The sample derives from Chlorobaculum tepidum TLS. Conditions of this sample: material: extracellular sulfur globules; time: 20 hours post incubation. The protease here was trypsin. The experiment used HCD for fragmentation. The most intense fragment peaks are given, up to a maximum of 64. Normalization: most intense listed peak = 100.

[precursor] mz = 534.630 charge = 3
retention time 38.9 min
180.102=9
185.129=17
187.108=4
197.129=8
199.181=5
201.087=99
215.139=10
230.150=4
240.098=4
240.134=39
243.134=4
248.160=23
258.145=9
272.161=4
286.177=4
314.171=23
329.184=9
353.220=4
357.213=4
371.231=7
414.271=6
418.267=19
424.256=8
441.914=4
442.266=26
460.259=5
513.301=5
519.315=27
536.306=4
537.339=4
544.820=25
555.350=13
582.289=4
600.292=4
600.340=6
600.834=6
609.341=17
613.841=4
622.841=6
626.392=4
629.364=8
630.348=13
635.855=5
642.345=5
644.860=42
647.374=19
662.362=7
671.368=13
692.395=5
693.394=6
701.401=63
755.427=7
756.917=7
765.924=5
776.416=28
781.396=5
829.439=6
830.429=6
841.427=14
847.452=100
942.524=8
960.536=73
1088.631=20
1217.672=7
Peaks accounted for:
248.160  y2+
418.267  y4+
519.315  y5+
647.374  y6+
776.416  y7+
847.452  y8+
960.536  y9+
1088.631  y10+
544.820  y10++
1217.672  y11+
609.341  y11++
644.860  y12++
701.401  y13++
765.924  y14++
201.087  b2+
314.171  b3+
642.345  b6+
755.427  b7+
230.150  y2-H2O+
629.364  y6-H2O+
630.348  y6-NH3+
829.439  y8-H2O+
830.429  y8-NH3+
942.524  y9-H2O+
536.306  y10-NH3++
600.340  y11-H2O++
600.834  y11-NH3++
635.855  y12-H2O++
692.395  y13-H2O++
756.917  y14-H2O++
286.177  a3+
185.129  LA internal
197.129  LT-H2O internal
215.139  LT internal
240.134  EK-H2O internal
243.134  EL internal
258.145  EK internal
272.161  TGL internal
329.184  AEK internal
353.220  EKI-H2O internal
371.231  EKI internal
442.266  LAEK internal
Peptide matches:
1. AELAEKIAEQTGLTK: 0.99
Modified residues: none; Chemical formula: C69H120N18O25; Theoretical neutral mass: 1600.8672 Da; Share of listed intensity explained: 86%; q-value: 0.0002; Precursor neutral mass: 1600.868 Da